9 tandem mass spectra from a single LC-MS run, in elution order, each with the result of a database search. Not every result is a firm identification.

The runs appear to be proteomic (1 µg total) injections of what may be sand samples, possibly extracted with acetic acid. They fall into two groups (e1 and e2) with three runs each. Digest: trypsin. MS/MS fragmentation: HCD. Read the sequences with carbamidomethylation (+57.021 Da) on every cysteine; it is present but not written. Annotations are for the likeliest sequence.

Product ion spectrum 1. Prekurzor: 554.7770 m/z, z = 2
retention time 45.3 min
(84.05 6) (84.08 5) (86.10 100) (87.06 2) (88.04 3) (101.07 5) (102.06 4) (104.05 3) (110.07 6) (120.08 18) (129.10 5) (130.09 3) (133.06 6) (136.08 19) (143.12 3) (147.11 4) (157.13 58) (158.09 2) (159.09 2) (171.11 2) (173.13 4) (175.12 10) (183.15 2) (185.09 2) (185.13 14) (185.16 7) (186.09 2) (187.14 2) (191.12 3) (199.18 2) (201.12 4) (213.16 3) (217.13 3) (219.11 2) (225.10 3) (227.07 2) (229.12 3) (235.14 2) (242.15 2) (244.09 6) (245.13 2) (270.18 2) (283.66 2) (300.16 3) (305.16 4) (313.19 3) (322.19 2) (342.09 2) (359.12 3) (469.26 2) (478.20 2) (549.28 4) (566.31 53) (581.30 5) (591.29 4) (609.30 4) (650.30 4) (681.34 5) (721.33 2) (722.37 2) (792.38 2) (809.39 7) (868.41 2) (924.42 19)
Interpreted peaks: y_1 +R (175.12), y_2 +F (322.19), y_3 +F (469.26), y_4 +P (566.31), y_4++ (283.66), y_5 +D (681.34), y_6 +Q (809.39), y_7 +D (924.42), b_2 +AI (185.13), b_3 +D (300.16), y_1-NH3 (158.09), y_2-NH3 (305.16), y_4-NH3 (549.28), y_6-NH3 (792.38), a_2 (157.13), int(ID-CO) (201.12), int(PF-CO) (217.13), int(ID) (229.12), int(DQ) (244.09), int(PF) (245.13), int(DQD) (359.12), imm(Q-NH3) (84.05), imm(L/I) (86.10), imm(D) (88.04), imm(Q) (101.07), imm(F) (120.08)
Top candidate: AIDQDPFFR (confidence 99%)
Bonds covered: 7 of 8
Order not fixed by the main ion series: A1-I2

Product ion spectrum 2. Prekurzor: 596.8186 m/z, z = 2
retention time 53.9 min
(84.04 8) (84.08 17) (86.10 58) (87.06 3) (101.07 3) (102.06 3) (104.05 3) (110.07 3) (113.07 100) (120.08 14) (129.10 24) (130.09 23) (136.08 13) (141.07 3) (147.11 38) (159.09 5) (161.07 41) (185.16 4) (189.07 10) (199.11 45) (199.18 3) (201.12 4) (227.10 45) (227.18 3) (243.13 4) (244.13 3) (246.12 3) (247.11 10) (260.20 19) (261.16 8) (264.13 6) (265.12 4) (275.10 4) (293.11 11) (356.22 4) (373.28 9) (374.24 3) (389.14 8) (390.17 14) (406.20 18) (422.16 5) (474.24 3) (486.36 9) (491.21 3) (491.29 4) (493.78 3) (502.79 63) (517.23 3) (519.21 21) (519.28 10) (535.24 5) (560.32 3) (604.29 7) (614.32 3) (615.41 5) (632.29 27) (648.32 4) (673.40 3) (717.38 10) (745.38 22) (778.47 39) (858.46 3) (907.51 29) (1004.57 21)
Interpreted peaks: y_1 +K (147.11), y_2 +I (260.20), y_3 +L (373.28), y_4 +L (486.36), y_5 +E (615.41), y_6 +Y (778.47), y_7 +E (907.51), y_8 +P (1004.57), y_8++ (502.79), b_2 +GM (189.07), y_1-H2O (129.10), y_1-NH3 (130.09), y_8-H2O++ (493.78), a_2 (161.07), int(PE-CO) (199.11), int(LL-CO) (199.18), int(PE) (227.10), int(LL) (227.18), int(EL) (243.13), int(EY-CO) (265.12), int(EY-H2O) (275.10), int(EY) (293.11), int(ELL) (356.22), int(PEY) (390.17), int(YEL) (406.20), int(EYE) (422.16), int(PEYE) (519.21), int(YELL) (519.28), int(EYEL) (535.24), int(PEYEL) (632.29), int(PEYELL) (745.38), imm(E-H2O) (84.04), imm(K-NH3) (84.08), imm(L/I) (86.10), imm(E) (102.06), imm(M) (104.05), imm(Y) (136.08)
Top candidate: GMPEYELLIK (confidence 99%)
Bonds covered: 8 of 9
Order not fixed by the main ion series: G1-M2

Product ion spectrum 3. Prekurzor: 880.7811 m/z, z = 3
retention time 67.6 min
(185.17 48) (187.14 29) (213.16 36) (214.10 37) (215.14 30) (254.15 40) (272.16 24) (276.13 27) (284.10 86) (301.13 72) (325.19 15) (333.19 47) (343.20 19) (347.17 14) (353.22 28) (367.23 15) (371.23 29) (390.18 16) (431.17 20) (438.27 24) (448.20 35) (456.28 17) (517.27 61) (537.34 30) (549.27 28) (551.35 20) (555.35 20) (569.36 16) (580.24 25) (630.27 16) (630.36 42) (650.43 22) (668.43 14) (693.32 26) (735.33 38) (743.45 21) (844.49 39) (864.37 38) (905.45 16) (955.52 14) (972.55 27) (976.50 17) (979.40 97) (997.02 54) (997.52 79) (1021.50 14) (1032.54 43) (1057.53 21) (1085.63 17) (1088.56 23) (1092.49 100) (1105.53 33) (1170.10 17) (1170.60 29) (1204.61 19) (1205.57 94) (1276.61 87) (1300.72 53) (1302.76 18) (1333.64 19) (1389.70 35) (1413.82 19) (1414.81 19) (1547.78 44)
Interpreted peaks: y_5 (517.27), y_6 +L (630.36), y_7 +L (743.45), y_8 +T (844.49), y_9 +Q (972.55), y_10 +L (1085.63), y_12 +SQ (1300.72), y_13 +I (1413.82), y_18++ (997.02), y_19++ +A (1032.54), y_21++ +FQ (1170.10), b_2 +WN (301.13), b_3 +F (448.20), y_9-NH3 (955.52), b_2-NH3 (284.10), b_3-NH3 (431.17), b_5-NH3 (630.27), int(LQT-H2O) (325.19), int(LQT) (343.20), int(FQA) (347.17), int(NFQ) (390.18), int(LQTL) (456.28), int(PTDEH) (580.24), int(PTDEHI) (693.32), y_18++ isotope (997.52), y_21++ isotope (1170.60)
Top candidate: WNFQAPTDEHISQLQTLLGNQAK picked at isotope +1 (confidence 99%)
Bonds covered: 12 of 22
Order not fixed by the main ion series: W1-N2, P6-H10, S12-Q13, G19-K23

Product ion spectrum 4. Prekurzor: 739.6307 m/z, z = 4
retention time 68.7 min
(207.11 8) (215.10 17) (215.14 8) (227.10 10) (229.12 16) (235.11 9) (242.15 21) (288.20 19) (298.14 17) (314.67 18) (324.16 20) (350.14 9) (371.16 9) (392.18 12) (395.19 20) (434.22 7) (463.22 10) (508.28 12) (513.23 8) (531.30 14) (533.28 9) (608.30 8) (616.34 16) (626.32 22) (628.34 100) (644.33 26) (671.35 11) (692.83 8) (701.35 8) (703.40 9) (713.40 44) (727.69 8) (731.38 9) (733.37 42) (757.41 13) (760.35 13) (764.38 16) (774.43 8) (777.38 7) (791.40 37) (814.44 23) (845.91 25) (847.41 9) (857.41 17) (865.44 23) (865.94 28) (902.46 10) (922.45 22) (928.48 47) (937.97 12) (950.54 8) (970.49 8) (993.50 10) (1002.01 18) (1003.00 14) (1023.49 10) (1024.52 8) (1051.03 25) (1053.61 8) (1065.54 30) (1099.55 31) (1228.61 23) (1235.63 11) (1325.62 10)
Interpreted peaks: y_2 +IR (288.20), y_5 +AQE (616.34), y_6 +P (713.40), y_7 +T (814.44), y_8 +N (928.48), y_9 +H (1065.54), y_9++ (533.28), y_10 +Y (1228.61), y_11++ +I (671.35), y_13++ +AD (764.38), y_14++ +Y (845.91), y_15++ +L (902.46), y_16++ +A (937.97), y_18++ +PE (1051.03), y_19++ +P (1099.55), y_19+++ (733.37), b_7 (644.33), b_8 +L (757.41), b_7-H2O (626.32), int(YA-CO) (207.11), int(PE) (227.10), int(DI) (229.12), int(YA) (235.11), int(PEA) (298.14), int(PPE) (324.16), int(YAD) (350.14), int(DIY) (392.18), int(PPEA) (395.19), int(LYAD) (463.22), int(PPEAL) (508.28)
Top candidate: IATSDGVLPPEALYADIYHNTPAQEIR picked at isotope +1 (confidence 99%)
Bonds covered: 15 of 26
Order not fixed by the main ion series: I1-V7, P10-E11, A15-D16, A23-E25, I26-R27

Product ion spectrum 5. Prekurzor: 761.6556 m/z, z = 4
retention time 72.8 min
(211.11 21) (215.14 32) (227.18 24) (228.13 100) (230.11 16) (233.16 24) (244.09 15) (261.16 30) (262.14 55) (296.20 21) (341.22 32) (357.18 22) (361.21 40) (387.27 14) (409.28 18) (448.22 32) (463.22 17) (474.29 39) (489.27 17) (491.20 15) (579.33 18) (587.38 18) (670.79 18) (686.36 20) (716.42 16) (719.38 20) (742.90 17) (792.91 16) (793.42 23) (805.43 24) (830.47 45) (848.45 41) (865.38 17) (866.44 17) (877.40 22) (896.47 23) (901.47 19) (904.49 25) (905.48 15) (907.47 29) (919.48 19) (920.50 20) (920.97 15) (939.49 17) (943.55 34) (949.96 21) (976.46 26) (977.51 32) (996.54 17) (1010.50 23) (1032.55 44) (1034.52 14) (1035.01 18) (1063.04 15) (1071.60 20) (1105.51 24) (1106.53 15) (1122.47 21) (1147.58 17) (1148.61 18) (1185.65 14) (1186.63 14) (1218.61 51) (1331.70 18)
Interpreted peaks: y_3 +VLR (387.27), y_7 (896.47), y_8 +N (1010.50), y_12++ (719.38), y_13++ +F (792.91), y_15++ +TQ (907.47), b_2 +LL (227.18), b_5 +QHS (579.33), b_8 +PLD (904.49), b_9 +Q (1032.55)
Top candidate: LLQHSPLDQPVTQFLSNINHQEDVLR picked at isotope +2 (confidence 90%)
Bonds covered: 10 of 25
Order not fixed by the main ion series: Q3-S5, P6-D8, P10-V11, T12-Q13, L15-I18, H20-D23, V24-R26

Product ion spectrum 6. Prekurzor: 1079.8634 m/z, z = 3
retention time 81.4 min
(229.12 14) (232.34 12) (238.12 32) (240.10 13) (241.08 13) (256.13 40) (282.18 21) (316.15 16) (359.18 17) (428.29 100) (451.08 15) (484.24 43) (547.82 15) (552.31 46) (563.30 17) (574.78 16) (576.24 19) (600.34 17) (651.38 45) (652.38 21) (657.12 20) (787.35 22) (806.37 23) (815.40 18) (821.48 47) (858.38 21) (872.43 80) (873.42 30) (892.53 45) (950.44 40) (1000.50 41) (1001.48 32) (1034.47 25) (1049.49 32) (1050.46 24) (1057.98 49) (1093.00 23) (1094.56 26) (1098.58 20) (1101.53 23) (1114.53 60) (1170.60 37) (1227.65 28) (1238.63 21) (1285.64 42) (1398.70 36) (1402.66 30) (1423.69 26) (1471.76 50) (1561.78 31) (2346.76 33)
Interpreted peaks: y_4 (428.29), y_8 (872.43), y_9 +Q (1000.50), y_11 +GL (1170.60), y_12 +D (1285.64), y_13 +L (1398.70), y_14 +Y (1561.78), b_3 +SAP (256.13), b_3-H2O (238.12), b_8-H2O (787.35), int(PLA) (282.18), int(SID) (316.15), int(PASID) (484.24)
Top candidate: SAPASIDYVEDSLAQQYLDGLQGEEEPLAK picked at isotope +1 (confidence 85%)
Bonds covered: 8 of 29
Order not fixed by the main ion series: S1-P3, A4-Q16, G20-L21, G23-E26, P27-K30

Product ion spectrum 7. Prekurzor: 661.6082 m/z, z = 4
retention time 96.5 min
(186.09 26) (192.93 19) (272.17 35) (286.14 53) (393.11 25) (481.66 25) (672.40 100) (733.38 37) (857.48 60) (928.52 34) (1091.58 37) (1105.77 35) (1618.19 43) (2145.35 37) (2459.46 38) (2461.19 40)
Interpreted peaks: y_6 (672.40), y_8 +GQ (857.48), y_9 +A (928.52), y_10 +Y (1091.58), b_3 +DGI (286.14), int(AN) (186.09)
Top candidate: DGIIDLLAGTAGGIANVYAGQPLDTVK picked at isotope +1 (confidence 60%)

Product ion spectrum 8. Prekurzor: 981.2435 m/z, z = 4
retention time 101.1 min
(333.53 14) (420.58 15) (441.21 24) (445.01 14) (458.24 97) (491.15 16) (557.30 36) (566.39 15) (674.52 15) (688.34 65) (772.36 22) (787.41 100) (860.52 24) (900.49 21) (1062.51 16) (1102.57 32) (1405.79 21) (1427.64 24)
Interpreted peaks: y_4 (458.24), y_5 +V (557.30), y_6 +M (688.34), y_7 +V (787.41), y_8 +I (900.49), b_6 (772.36), y_4-NH3 (441.21), b_12-H2O (1427.64)
Top candidate: WLQQTDPSQEMTFIQNANAGALAGVFTTIVMVPGER picked at isotope +1 (confidence 55%)

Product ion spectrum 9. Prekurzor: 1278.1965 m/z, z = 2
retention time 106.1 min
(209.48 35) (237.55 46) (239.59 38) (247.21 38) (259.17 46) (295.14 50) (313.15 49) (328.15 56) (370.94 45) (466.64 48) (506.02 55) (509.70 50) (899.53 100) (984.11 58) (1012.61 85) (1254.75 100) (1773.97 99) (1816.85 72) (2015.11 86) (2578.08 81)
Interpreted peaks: y_8 (899.53), y_9 +L (1012.61)
Top candidate: AEAGENKIVELEEELRVVGNNLK picked at isotope +2 (confidence 55%); else VNPTELEQYNIEILGDNLIVIR (confidence 15%)
More than one peptide fits the precursor and some of the fragments.